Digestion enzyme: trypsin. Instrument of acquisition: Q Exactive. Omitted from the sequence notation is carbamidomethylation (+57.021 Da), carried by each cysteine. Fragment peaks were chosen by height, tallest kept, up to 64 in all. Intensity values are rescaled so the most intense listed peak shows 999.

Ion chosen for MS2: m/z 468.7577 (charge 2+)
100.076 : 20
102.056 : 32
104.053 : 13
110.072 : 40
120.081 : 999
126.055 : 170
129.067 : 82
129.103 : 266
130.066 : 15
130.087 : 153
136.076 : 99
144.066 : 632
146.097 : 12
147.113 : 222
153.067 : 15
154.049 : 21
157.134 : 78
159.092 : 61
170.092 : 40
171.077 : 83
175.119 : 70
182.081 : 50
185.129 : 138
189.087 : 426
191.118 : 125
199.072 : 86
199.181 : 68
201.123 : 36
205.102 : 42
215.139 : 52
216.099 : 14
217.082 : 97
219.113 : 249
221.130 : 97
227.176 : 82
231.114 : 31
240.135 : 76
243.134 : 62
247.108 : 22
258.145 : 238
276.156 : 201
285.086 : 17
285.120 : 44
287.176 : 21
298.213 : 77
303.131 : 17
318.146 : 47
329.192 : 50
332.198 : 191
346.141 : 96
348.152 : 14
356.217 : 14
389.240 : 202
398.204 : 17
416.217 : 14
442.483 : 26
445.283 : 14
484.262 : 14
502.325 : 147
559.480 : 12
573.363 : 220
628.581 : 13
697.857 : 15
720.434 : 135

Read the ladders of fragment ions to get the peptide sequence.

The precursor m/z of 468.7577 at charge 2+ translates to a neutral mass of 935.501 Da.

y ladder, read from the C-terminal end, beginning with water plus a proton (19.018):
y1 147.113: +128.095 = K
y2 276.156: +129.043 = E
y3 389.240: +113.084 = L/I
y4 502.325: +113.085 = L/I
y5 573.363: +71.038 = A
y6 720.434: +147.071 = F
Difference between MH+ and the last y ion: 216.07 = possibly D + T, or E + S (order not shown)

From these steps alone: {216.07}FALLEK. Leu and Ile weigh the same, so both are written L.

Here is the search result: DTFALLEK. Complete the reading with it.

Gap 216.07 -> DT (216.075)
Total: 935.496 Da calculated, 935.501 Da from the precursor.

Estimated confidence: 0.99
Peak identities:
102.056: immonium E
120.081: immonium F
129.103: y1-H2O
130.087: y1-NH3
147.113: y1
157.134: internal AL-CO
185.129: internal AL
189.087: a2
191.118: internal FA-CO
199.072: b2-H2O
199.181: internal LL-CO
215.139: internal LE-CO
217.082: b2
219.113: internal FA
227.176: internal LL
243.134: internal LE
258.145: y2-H2O
276.156: y2
298.213: internal ALL
332.198: internal FAL
346.141: b3-H2O
356.217: internal LLE
389.240: y3
445.283: internal FALL
502.325: y4
573.363: y5
720.434: y6